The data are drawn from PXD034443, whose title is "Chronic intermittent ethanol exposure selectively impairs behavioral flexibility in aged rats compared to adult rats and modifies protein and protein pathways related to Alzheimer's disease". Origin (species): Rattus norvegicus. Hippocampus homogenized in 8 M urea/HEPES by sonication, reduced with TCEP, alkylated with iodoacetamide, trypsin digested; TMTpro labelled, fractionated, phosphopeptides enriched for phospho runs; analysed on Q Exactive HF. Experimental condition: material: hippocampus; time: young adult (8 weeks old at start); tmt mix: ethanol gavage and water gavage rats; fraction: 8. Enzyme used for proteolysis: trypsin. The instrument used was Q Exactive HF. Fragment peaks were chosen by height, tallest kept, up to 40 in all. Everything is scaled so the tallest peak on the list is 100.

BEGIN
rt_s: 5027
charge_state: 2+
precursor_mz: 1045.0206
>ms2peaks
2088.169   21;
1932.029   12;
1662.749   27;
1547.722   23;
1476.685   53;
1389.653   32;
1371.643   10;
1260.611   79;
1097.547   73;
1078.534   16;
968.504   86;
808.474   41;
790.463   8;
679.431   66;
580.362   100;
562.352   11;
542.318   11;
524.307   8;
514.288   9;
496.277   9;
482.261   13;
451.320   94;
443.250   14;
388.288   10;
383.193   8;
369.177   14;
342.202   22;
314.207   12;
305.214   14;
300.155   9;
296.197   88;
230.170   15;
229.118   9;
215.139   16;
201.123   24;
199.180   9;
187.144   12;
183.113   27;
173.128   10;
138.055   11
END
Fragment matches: [(451.320, "y1"), (580.362, "y2"), (679.431, "y3"), (808.474, "y4"), (968.504, "y5"), (1097.547, "y6"), (1260.611, "y7"), (1389.653, "y8"), (1476.685, "y9"), (1547.722, "y10"), (1662.749, "y11"), (201.123, "b2"), (314.207, "b3"), (542.318, "b5"), (562.352, "y2-H2O"), (790.463, "y4-H2O"), (1371.643, "y8-H2O"), (183.113, "b2-H2O"), (296.197, "b3-H2O"), (524.307, "b5-H2O"), (173.128, "a2"), (187.144, "int. TL-CO"), (215.139, "int. TL"), (229.118, "int. LD"), (300.155, "int. LDA"), (342.202, "int. LLD"), (443.250, "int. TLLD"), (305.214, "tag ion")]
Peptide call: VTLLDASEYEC(+57.02)EVEK(+304.21)
Reliability: very high
Mods: carbamidomethylation on C11 and a TMTpro tag on K15
Monoisotopic mass: 2088.0257 Da
Intensity explained: 87%
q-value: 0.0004
Order not shown by the fragments: V1-T2